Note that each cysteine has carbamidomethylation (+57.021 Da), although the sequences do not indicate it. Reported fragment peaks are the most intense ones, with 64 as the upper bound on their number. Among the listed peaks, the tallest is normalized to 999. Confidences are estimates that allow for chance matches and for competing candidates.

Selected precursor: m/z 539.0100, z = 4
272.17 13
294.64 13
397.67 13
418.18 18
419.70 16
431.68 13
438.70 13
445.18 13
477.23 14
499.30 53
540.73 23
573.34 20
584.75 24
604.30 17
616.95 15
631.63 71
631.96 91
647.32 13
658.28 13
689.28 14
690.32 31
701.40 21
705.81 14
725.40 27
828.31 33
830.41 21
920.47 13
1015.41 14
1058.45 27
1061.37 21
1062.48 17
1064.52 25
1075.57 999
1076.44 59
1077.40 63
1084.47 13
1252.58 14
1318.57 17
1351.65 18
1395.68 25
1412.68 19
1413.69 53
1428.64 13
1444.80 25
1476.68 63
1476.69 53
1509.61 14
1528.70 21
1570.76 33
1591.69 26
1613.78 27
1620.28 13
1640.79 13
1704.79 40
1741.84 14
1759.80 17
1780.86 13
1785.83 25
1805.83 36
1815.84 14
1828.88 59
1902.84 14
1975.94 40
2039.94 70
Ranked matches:
- LFSTLDPELM[Oxidation]LNPENLPR with a calcium ion in place of two protons (+37.947 Da); the site is not settled	tentative, 40%
- anything else	tentative, 60%
Neutral mass: 2152.011 Da
Interpreted peaks: [(272.17, "y_2"), (499.30, "y_4"), (690.32, "y_11++"), (725.40, "y_6"), (1412.68, "y_12-CH4SO"), (1428.64, "b_12"), (1476.69, "y_12"), (1591.69, "y_13"), (1640.79, "y_14-CH4SO"), (1704.79, "y_14"), (1741.84, "y_15-CH4SO"), (1805.83, "y_15"), (1828.88, "y_16-CH4SO"), (1975.94, "y_17-CH4SO"), (2039.94, "y_17")]

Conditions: The sample comes from Homo sapiens. Sample details: strain: Caco-2; material: cells. Proteolysis was carried out with trypsin. The experiment used Q Exactive as its mass spectrometer. Charge deconvolution was applied to those fragments whose charge was readable.